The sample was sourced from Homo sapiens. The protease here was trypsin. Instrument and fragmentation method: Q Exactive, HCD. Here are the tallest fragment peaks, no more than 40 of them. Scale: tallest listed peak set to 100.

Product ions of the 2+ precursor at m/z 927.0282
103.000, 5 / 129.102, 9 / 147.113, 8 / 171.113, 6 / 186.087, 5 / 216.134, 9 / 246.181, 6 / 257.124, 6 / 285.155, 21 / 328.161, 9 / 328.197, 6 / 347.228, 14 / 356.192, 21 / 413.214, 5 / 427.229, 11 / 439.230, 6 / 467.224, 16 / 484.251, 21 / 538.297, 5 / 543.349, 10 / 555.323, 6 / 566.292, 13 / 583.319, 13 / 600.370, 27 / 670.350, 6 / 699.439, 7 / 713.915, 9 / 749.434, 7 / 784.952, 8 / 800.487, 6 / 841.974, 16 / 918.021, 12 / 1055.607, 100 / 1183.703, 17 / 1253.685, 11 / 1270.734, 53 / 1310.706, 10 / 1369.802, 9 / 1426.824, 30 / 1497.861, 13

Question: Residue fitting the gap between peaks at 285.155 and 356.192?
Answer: For a gap of 71.037, the match is alanine (A), with residue mass 71.037.

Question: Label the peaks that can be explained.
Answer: y1 +K (147.11), y2 +V (246.18), y3 +T (347.23), y5 +PV (543.35), y6 +G (600.37), y7 +V (699.44), y8 +T (800.49), y11 +PSA (1055.61), y12 +K (1183.70), y13 +S (1270.73), y14 +V (1369.80), y15 +G (1426.82), y15(2+) (713.92), y16 +A (1497.86), y16(2+) (749.43), y17(2+) +A (784.95), y18(2+) +N (841.97), b2 +AV (171.11), b3 +N (285.16), b4 +A (356.19), b5 +A (427.23), b6 +G (484.25), b7 +V (583.32), b8 +S (670.35), b14 (1253.69), b15 +G (1310.71), y1-H2O (129.10), b6-NH3 (467.22), b7-NH3 (566.29), a4 (328.20), a7 (555.32), precursor-H2O(2+) (918.02), int NA (186.09), int SK (216.13), int NAA (257.12)

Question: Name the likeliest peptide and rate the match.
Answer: AVNAAGVSKPSATVGPVTVK [0.99]

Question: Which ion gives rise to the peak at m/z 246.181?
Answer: It is y2 at m/z 246.181: the last 2 residues (VK), charge 1+.